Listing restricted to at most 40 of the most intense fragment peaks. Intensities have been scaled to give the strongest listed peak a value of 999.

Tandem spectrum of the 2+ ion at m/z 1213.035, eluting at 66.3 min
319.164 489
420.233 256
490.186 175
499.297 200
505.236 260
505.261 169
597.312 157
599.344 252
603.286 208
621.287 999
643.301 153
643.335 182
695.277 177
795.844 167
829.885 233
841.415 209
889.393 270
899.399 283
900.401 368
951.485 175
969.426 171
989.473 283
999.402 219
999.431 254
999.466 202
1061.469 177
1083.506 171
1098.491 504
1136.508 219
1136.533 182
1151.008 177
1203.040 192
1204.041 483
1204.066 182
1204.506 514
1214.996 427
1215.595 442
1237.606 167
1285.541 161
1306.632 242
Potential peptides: no confident match

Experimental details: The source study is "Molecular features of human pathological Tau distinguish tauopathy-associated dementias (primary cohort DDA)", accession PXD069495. Sample species: Homo sapiens. The sample: material: cerebral cortex; clinical group: chronic traumatic encephalopathy; extract: sarkosyl-insoluble fraction. For digestion, trypsin was used. The instrument was timsTOF Pro.